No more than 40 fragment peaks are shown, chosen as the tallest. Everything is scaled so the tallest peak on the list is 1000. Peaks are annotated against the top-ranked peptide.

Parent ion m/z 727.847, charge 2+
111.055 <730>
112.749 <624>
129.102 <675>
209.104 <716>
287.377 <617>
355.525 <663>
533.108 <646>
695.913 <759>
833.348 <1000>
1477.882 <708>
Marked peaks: 833.348 [y6+], 209.104 [b2+ +AH], 129.102 [y1-H2O+]
Suggested sequence: AHEGVKPYHC[Carbamidomethyl]EK, probability 0.60

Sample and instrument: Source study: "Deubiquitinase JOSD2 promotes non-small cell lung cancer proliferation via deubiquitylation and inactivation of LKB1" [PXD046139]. Source species: Homo sapiens. Sample conditions: material: cell lysate affinity pull-down. For digestion, trypsin was used. MS instrument: Q Exactive Plus | fragmentation: HCD.